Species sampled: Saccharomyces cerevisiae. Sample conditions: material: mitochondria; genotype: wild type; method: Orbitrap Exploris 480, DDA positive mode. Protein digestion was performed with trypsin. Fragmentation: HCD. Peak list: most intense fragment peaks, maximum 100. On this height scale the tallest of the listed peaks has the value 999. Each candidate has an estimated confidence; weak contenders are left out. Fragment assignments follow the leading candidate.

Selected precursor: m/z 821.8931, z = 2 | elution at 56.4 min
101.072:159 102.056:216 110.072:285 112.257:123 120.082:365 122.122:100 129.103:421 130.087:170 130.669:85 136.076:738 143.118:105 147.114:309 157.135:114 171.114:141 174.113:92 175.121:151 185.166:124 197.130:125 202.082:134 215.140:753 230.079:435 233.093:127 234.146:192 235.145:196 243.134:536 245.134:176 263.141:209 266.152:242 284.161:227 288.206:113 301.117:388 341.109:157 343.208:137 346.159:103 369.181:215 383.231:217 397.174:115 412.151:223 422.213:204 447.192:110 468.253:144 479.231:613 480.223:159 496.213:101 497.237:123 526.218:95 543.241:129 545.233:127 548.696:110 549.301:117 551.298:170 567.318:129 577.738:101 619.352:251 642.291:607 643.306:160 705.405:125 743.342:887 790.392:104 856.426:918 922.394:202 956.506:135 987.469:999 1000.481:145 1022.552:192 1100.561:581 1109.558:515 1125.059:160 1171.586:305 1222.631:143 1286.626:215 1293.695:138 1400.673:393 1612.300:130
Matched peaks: 147.114 = y1+ +K, 234.146 = y2+ +S, 422.213 = y4+ +GM, 479.231 = y5+ +G, 642.291 = y6+ +Y, 743.342 = y7+ +T, 856.426 = y8+ +L, 987.469 = y9+ +M, 1100.561 = y10+ +L, 1171.586 = y11+ +A, 1286.626 = y12+ +N(deam), 1400.673 = y13+ +N, 243.134 = b2+ +LE, 543.241 = b5+ +NN(deam)A, 129.103 = y1-H2O+, 130.087 = y1-NH3+, 526.218 = b5-NH3+, 215.140 = a2+, 202.082 = internal NN(deam)-CO, 230.079 = internal NN(deam), 245.134 = internal LM, 301.117 = internal NN(deam)A, 102.056 = immonium E, 136.076 = immonium Y
Best candidate: LENN(deam)ALMLTYGGMSK - uncertain, 60% or LEN(deam)NALMLTYGGMSK - outside chance, 30%
The peaks do not settle the modification site.
Protein match: Enoyl-[acyl-carrier-protein] reductase, mitochondrial (ETR1, P38071); Position in protein: 274-288; Organism: Saccharomyces cerevisiae; Neutral mass: 1641.772 Da